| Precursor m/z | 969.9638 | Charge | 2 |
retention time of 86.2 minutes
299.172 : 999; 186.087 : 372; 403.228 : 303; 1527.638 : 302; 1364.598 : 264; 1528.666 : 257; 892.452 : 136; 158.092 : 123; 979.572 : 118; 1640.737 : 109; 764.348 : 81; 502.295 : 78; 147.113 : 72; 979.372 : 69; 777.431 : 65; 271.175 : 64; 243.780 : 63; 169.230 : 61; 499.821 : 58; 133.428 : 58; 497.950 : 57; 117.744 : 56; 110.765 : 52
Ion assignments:
b3: 299.172
b2: 186.087
y4: 403.228
y12: 1364.598
y8: 892.452
a2: 158.092
y14: 1640.737
y13^2+: 764.348
y5: 502.295
y1: 147.113
y7: 777.431
a3: 271.175
Candidates:
* NAIIYN[Deamidated]NNEDFQVGQAK - 0.35
* NAIIYNN[Deamidated]NEDFQVGQAK - 0.35
* NAIIYNNN[Deamidated]EDFQVGQAK - 0.25
Too few site-determining ions to place the modification firmly.
Source protein: Transketolase (TKT, P29401) | Location: 477-493 | Taxon: Homo sapiens

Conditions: The biological source of the sample is Homo sapiens. Conditions of this sample: method: Q Exactive, LC-MS/MS. Spectra were acquired by HCD fragmentation.